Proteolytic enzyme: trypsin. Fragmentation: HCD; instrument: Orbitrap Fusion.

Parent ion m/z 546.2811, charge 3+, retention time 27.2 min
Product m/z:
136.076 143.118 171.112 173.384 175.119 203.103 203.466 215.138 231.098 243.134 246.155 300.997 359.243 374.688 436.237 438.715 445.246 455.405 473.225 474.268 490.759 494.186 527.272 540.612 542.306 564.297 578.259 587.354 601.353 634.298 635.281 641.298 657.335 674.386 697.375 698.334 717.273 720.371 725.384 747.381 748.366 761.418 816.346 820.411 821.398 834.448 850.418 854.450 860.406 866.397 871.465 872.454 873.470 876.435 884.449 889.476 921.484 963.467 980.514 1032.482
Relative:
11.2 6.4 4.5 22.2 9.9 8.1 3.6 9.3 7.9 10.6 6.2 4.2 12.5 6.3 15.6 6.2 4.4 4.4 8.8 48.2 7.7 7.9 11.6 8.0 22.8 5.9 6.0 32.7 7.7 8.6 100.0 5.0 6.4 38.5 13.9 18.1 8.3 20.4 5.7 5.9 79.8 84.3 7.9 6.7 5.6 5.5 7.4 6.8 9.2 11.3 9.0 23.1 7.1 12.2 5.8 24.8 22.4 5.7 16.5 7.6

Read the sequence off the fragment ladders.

Precursor m/z 546.2811 at 3+ works out to 1635.821 Da neutral mass.

y series | from C-terminus | start H2O + H+ (19.018):
y1 175.119: +156.101 = R
y2 246.155: +71.036 = A
y3 359.243: +113.088 = L/I
y4 474.268: +115.025 = D
y5 587.354: +113.086 = L/I
y6 674.386: +87.032 = S
y7 761.418: +87.032 = S
y8 889.476: +128.058 = Q
The last y ion falls 747.35 short of MH+, which corresponds to a gap that this step does not resolve

b ions, from the N-terminus, starting at a proton (1.007):
b? 578.259: +577.252 = a gap that this step does not resolve
b? 635.281: +57.022 = G
b? 748.366: +113.085 = L/I
b? 876.435: +128.069 = Q
b? 963.467: +87.032 = S

From these steps alone: <gap 577.252>GLQSSLDLAR. L stands for leucine or isoleucine, which have the same mass.

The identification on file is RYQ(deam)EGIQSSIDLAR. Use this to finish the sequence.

- RYQ(deam)E: calculated 577.250, observed 577.252
Total: 1635.822 Da calculated, 1635.821 Da from the precursor.

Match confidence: fairly confident
Peak labels:
136.076: immonium Y
143.118: internal GI-CO
171.112: internal GI
175.119: y1
246.155: y2
359.243: y3
374.688: b6^2
436.237: y8-H2O^2
438.715: b7^2
445.246: y8^2
473.225: b8-H2O^2
474.268: y4
540.612: precursor-NH3^3
578.259: b4
587.354: y5
635.281: b5
674.386: y6
720.371: a6
748.366: b6
761.418: y7
871.465: y8-H2O
872.454: y8-NH3
876.435: b7
889.476: y8
963.467: b8
1032.482: b9-H2O